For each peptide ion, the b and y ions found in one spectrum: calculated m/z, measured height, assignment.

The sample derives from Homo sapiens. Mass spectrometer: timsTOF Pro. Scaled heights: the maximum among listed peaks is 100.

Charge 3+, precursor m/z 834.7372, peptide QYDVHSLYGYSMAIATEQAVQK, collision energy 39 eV
275.1714	12	y(2)+
365.6614	5	b(6)++
374.2398	16	y(3)+
402.2165	11	y(7)++
407.1561	9	b(3)+
422.2034	11	b(7)++
437.7351	9	y(8)++
445.2769	16	y(4)+
494.2771	11	y(9)++
503.7351	9	b(8)++
506.2245	14	b(4)+
529.7957	13	y(10)++
532.2458	12	b(9)++
573.3355	42	y(5)+
613.7775	2	b(10)++
638.8319	13	y(12)++
643.2834	6	b(5)+
657.2935	13	b(11)++
702.3781	33	y(6)+
722.8137	18	b(12)++
730.3155	14	b(6)+
758.3323	39	b(13)++
803.4258	59	y(7)+
814.8743	3	b(14)++
843.3995	27	b(7)+
874.4629	100	y(8)+
886.9480	8	y(16)++
900.9167	9	b(16)++
965.4380	14	b(17)++
987.5469	76	y(9)+
998.9935	6	y(18)++
1006.4629	14	b(8)+
1029.4673	9	b(18)++
1048.5277	9	y(19)++
1058.5841	19	y(10)+
1063.4844	12	b(9)+
1064.9858	9	b(19)++
1106.0411	10	y(20)++
1178.5493	10	b(21)++
1187.5729	9	y(21)++
1189.6245	9	y(11)+
1226.5476	4	b(10)+
1276.6566	5	y(12)+
1313.5797	7	b(11)+
1444.6202	9	b(12)+
1496.7413	8	y(14)+
1515.6573	6	b(13)+
1628.7413	6	b(14)+

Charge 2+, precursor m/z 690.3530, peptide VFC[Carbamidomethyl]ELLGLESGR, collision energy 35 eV
319.1725	46	y(3)+
407.1747	26	b(3)+
448.2150	100	y(4)+
536.2173	50	b(4)+
561.2991	22	y(5)+
618.3206	86	y(6)+
649.3014	40	b(5)+
731.4046	41	y(7)+
762.3855	25	b(6)+
844.4887	63	y(8)+
973.5313	66	y(9)+
1133.5619	24	y(10)+
1148.5657	35	b(10)+

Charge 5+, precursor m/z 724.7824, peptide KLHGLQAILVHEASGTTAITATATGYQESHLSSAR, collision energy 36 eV
379.2452	31	b(3)+
420.2201	29	y(4)+
507.7518	48	y(9)++
533.3042	41	y(5)+
549.3508	14	b(5)+
589.2834	36	y(10)++
605.8746	35	b(11)++
617.7942	52	y(11)++
668.3180	54	y(12)++
670.3631	39	y(6)+
670.3959	18	b(12)++
703.8366	100	y(13)++
705.9144	5	b(13)++
749.4305	34	b(14)++
754.3604	64	y(14)++
757.3951	10	y(7)+
777.9412	38	b(15)++
828.4650	29	b(16)++
861.5305	26	b(8)+
878.9889	48	b(17)++
886.4377	40	y(8)+
914.5074	31	b(18)++
971.0494	29	b(19)++
974.6146	19	b(9)+
1014.4963	16	y(9)+
1057.0918	67	b(21)++
1073.6830	27	b(10)+
1234.5811	25	y(11)+

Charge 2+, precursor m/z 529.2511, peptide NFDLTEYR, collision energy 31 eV
338.1823	51	y(2)+
568.2726	81	y(4)+
681.3566	100	y(5)+
796.3835	63	y(6)+
943.4520	56	y(7)+

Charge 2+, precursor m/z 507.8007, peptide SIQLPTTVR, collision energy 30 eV
201.1234	37	b(2)+
329.1819	29	b(3)+
375.2350	24	y(3)+
442.2660	35	b(4)+
476.2827	33	y(4)+
539.3188	38	b(5)+
573.3355	100	y(5)+
686.4196	55	y(6)+
814.4781	51	y(7)+
927.5622	37	y(8)+

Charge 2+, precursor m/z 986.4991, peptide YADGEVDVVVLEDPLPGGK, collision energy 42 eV
261.1557	94	y(3)+
358.2085	60	y(4)+
407.1561	46	b(4)+
536.1987	77	b(5)+
568.3453	35	y(6)+
635.2672	19	b(6)+
683.3723	37	y(7)+
750.2941	25	b(7)+
812.4149	85	y(8)+
849.3625	44	b(8)+
925.4989	100	y(9)+
948.4309	45	b(9)+
1024.5674	25	y(10)+
1047.4993	46	b(10)+
1123.6357	54	y(11)+
1222.7042	49	y(12)+
1337.7311	33	y(13)+
1436.7996	43	y(14)+

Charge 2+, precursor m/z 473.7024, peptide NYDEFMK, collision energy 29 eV
278.1135	8	b(2)+
278.1533	35	y(2)+
393.1405	10	b(3)+
425.2217	52	y(3)+
522.1830	5	b(4)+
554.2643	7	y(4)+
669.2515	1	b(5)+
669.2913	100	y(5)+
832.3546	21	y(6)+

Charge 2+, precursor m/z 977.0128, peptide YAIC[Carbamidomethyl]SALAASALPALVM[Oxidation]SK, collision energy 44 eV
235.1077	73	b(2)+
348.1918	44	b(3)+
381.1802	29	y(3)+
480.2487	40	y(4)+
508.2224	34	b(4)+
593.3327	37	y(5)+
595.2545	32	b(5)+
664.3698	41	y(6)+
666.2916	44	b(6)+
761.4226	100	y(7)+
779.3756	62	b(7)+
850.4128	29	b(8)+
874.5067	27	y(8)+
921.4499	35	b(9)+
945.5438	56	y(9)+
1008.4819	41	b(10)+
1032.5758	45	y(10)+
1103.6129	62	y(11)+
1174.6500	21	y(12)+
1192.6030	40	b(12)+
1287.7341	27	y(13)+
1358.7712	5	y(14)+
1605.8339	5	y(16)+